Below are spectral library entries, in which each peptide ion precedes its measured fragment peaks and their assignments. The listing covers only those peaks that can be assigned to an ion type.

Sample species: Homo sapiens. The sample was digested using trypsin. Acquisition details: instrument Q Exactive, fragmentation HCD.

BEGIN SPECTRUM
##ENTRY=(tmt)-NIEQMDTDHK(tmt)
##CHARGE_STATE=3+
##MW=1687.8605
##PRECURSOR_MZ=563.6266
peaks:
[230.170, 1.00] = whole tag;
[257.171, 0.41] = y2 2+;
[314.684, 0.07] = y3 2+;
[344.213, 0.30] = b1;
[376.275, 0.65] = y1;
[429.302, 0.14] = a2;
[457.297, 0.34] = b2;
[513.334, 0.41] = y2;
[557.623, 0.03] = precursor-H2O 3+;
[558.343, 0.07] = a3;
[586.340, 0.47] = b3;
[628.362, 0.11] = y3;
[686.401, 0.07] = a4;
[714.398, 0.34] = b4;
[729.410, 0.09] = y4;
[844.435, 0.07] = y5;
[960.465, 0.16] = b6;
[1176.545, 0.06] = b8
END SPECTRUM
Est. probability: 0.99

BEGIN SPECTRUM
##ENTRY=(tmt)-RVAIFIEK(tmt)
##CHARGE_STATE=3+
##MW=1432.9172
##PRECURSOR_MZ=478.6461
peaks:
[120.081, 0.79] = imm. F;
[193.640, 0.21] = b1 2+;
[230.170, 0.66] = whole tag;
[243.174, 0.06] = b2 2+;
[278.692, 0.25] = b3 2+;
[335.233, 0.11] = b4 2+;
[376.276, 0.73] = y1;
[386.271, 0.06] = b1;
[408.769, 0.35] = b5 2+;
[465.311, 0.10] = b6 2+;
[468.314, 0.29] = b2-NH3;
[487.308, 0.17] = y2-H2O;
[505.319, 1.00] = y2;
[515.834, 0.06] = y7-H2O 2+;
[528.382, 0.07] = a3;
[529.834, 0.05] = b7 2+;
[530.335, 0.06] = b7 2+ 13C;
[539.351, 0.73] = b3-NH3;
[556.377, 0.17] = b3;
[618.403, 0.43] = y3;
[641.467, 0.18] = a4;
[652.435, 0.43] = b4-NH3;
[669.462, 0.27] = b4;
[765.472, 0.21] = y4;
[788.535, 0.22] = a5;
[799.505, 0.17] = b5-NH3;
[816.531, 0.24] = b5
END SPECTRUM
Est. probability: 0.99